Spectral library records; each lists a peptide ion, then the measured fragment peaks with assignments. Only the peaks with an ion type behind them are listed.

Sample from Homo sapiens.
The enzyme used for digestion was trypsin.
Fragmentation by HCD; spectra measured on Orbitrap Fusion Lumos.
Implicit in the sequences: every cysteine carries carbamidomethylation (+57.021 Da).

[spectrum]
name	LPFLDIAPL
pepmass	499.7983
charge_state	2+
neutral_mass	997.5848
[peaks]
m/z 120.0807 intensidad 3 F immonium
m/z 183.1489 intensidad 4 a2
m/z 201.1225 intensidad 1 int. LD-CO
m/z 211.1438 intensidad 3 b2
m/z 217.1329 intensidad 3 int. PF-CO
m/z 229.1196 intensidad 2 int. LD
m/z 229.1543 intensidad 100 y2
m/z 245.1280 intensidad 8 int. PF
m/z 300.1547 intensidad 4 int. DIA
m/z 300.1909 intensidad 2 y3
m/z 358.2119 intensidad 12 b3
m/z 376.1874 intensidad 2 int. FLD
m/z 413.2392 intensidad 3 int. LDIA
m/z 471.2949 intensidad 2 b4
m/z 473.2389 intensidad 27 int. PFLD
m/z 558.3284 intensidad 3 a5
m/z 568.3118 intensidad 3 b5-H2O
m/z 586.3230 intensidad 21 b5
m/z 657.3600 intensidad 15 int. PFLDIA
m/z 671.4124 intensidad 7 a6
m/z 699.4073 intensidad 10 b6
m/z 742.4493 intensidad 5 a7
m/z 770.4442 intensidad 12 b7
Match confidence: very high, 99%

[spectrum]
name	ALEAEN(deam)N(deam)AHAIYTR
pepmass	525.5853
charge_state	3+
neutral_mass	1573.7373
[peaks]
m/z 157.1335 intensidad 100 a2
m/z 173.0921 intensidad 14 int. EA-CO
m/z 175.1190 intensidad 12 y1
m/z 183.0764 intensidad 13 int. EA-H2O
m/z 185.1284 intensidad 44 b2
m/z 201.0868 intensidad 13 int. EA
m/z 380.7083 intensidad 22 y6^2
m/z 416.2268 intensidad 30 y7^2
m/z 439.2299 intensidad 31 y3
m/z 473.7406 intensidad 42 y8^2
m/z 531.2544 intensidad 57 y9^2
m/z 552.3143 intensidad 24 y4
m/z 586.7702 intensidad 29 y10-H2O^2
m/z 595.7755 intensidad 20 y10^2
m/z 623.3511 intensidad 42 y5
m/z 631.2938 intensidad 36 y11^2
m/z 686.8102 intensidad 32 y12-H2O^2
m/z 695.8157 intensidad 24 y12^2
m/z 760.4107 intensidad 29 y6
m/z 831.4462 intensidad 21 y7
m/z 946.4739 intensidad 16 y8
m/z 1061.5011 intensidad 29 y9
Match confidence: very high, 99%

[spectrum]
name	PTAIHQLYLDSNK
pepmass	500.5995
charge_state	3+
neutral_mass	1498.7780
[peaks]
m/z 110.0713 intensidad 65 H immonium
m/z 129.1023 intensidad 43 y1-H2O
m/z 131.0815 intensidad 100 y2^2
m/z 324.6766 intensidad 74 b6^2
m/z 348.1876 intensidad 50 y3
m/z 463.2150 intensidad 36 y4
m/z 520.2874 intensidad 39 b5
m/z 559.2855 intensidad 39 y9^2
m/z 576.2993 intensidad 38 y5
m/z 701.8699 intensidad 47 y12^2
m/z 739.3619 intensidad 67 y6
m/z 852.4462 intensidad 42 y7
Match confidence: very high, 99%

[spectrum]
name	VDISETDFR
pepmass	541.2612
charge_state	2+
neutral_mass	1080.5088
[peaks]
m/z 120.0808 intensidad 13 F immonium
m/z 173.1284 intensidad 3 int. IS-CO
m/z 175.1189 intensidad 6 y1
m/z 187.1077 intensidad 14 a2
m/z 201.1234 intensidad 10 int. IS
m/z 215.1026 intensidad 26 b2
m/z 322.1873 intensidad 43 y2
m/z 328.1866 intensidad 4 b3
m/z 437.2143 intensidad 4 y3
m/z 538.2627 intensidad 16 y4
m/z 649.2947 intensidad 3 y5-H2O
m/z 667.3054 intensidad 25 y5
m/z 736.3267 intensidad 6 y6-H2O
m/z 754.3376 intensidad 100 y6
m/z 867.4216 intensidad 43 y7
m/z 982.4485 intensidad 30 y8
Match confidence: very high, 99%

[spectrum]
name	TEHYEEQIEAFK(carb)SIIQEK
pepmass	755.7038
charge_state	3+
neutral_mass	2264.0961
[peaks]
m/z 120.0807 intensidad 41 F immonium
m/z 129.1022 intensidad 13 y1-H2O
m/z 136.0757 intensidad 15 Y immonium
m/z 147.1127 intensidad 12 y1
m/z 276.1545 intensidad 14 y2
m/z 386.2020 intensidad 20 y3-H2O
m/z 387.1857 intensidad 18 y3-NH3
m/z 404.2139 intensidad 22 y3
m/z 459.1854 intensidad 19 b7^2
m/z 515.7272 intensidad 11 b8^2
m/z 517.2980 intensidad 35 y4
m/z 580.2484 intensidad 15 b9^2
m/z 630.3806 intensidad 20 y5
m/z 660.2615 intensidad 15 b5
m/z 717.4141 intensidad 98 y6
m/z 789.3035 intensidad 22 b6
m/z 871.4893 intensidad 20 y7-NH3
m/z 888.5160 intensidad 19 y7
m/z 917.3631 intensidad 100 b7
m/z 1018.5582 intensidad 16 y8-NH3
m/z 1030.4470 intensidad 38 b8
m/z 1035.5847 intensidad 15 y8
m/z 1089.5934 intensidad 15 y9-NH3
m/z 1106.6177 intensidad 19 y9
m/z 1159.4907 intensidad 25 b9
m/z 1230.5260 intensidad 29 b10
m/z 1377.5918 intensidad 13 b11
Match confidence: high, 90%